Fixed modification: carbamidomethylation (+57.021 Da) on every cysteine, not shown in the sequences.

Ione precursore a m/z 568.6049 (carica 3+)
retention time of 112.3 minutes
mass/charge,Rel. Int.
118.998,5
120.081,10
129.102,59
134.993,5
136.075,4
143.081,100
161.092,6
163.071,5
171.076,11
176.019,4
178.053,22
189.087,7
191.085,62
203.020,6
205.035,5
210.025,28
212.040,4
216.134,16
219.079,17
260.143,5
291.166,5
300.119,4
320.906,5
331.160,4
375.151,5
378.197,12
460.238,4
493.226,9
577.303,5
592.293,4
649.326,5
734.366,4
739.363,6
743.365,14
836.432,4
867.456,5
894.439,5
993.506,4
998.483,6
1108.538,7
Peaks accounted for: 163.07 -> y2 +SG | 291.17 -> y3 +K | 378.20 -> y4 +S | 493.23 -> y5 +D | 592.29 -> y6 +V | 739.36 -> y7 +F | 867.46 -> y8 +K | 649.33 -> y12^2 | 743.37 -> y14^2 +ST | 219.08 -> b2 +SM | 734.37 -> y14-18^2 | 191.09 -> a2 | 331.16 -> internal DSK | 375.15 -> internal STEG | 120.08 -> immonium F
Candidate: SMSTEGLMKFVDSKSG, probability 0.99
Formula: C71H118N18O26S2
Share of listed intensity explained: 33%
Cleavages seen: 9 of 15
Taxon: Homo sapiens

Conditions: Organisms in this study: Homo sapiens and Mus musculus. The peptides result from digestion with trypsin. Measured on Q Exactive.